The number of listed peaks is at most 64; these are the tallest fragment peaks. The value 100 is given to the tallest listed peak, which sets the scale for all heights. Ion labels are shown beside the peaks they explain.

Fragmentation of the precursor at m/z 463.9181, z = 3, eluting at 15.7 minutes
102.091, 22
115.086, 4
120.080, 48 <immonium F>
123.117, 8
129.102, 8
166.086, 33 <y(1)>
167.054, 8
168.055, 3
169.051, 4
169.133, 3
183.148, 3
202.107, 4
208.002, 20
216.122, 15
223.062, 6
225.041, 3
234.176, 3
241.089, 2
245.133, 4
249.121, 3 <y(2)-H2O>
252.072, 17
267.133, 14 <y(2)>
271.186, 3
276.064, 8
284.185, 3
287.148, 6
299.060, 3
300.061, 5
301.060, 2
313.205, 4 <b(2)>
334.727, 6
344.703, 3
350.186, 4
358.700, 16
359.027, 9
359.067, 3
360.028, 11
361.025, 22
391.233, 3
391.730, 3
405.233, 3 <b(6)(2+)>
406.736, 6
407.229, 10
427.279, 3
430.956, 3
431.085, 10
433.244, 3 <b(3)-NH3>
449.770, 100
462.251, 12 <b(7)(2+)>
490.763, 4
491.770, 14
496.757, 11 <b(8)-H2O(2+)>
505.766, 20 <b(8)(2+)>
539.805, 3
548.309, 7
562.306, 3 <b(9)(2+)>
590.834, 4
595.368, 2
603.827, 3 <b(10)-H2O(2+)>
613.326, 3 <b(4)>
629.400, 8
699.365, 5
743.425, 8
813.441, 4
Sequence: RRHYPVNSITF
Estimated probability: 99%
Elemental formula: C63H96N20O16; Monoisotopic mass: 1388.7313 Da; Precursor mass error: +0.8 ppm; Bonds covered: 7 of 10; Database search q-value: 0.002; Source protein: Tensin-2 (TNS2, Q63HR2); Position in protein: 1335-1345; Species: Homo sapiens; Precursor neutral mass: 1388.732 Da

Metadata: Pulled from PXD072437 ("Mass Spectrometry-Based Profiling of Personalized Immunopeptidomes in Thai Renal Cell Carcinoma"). Sample organism: Homo sapiens. Tissue pulverised and lysed; HLA class I complexes immunopurified with W6/32 antibody on Protein G; peptides eluted in 10% acetic acid; offline RP-HPLC into 11 pooled fractions; nano LC-MS/MS on Q Exactive, label-free. Sample details: material: kidney tumour tissue; clinical group: renal cell carcinoma; extract: HLA class I immunopeptides (W6/32 immunoprecipitation); fraction: 3. There was no protease digestion in this experiment. MS used: Q Exactive HF.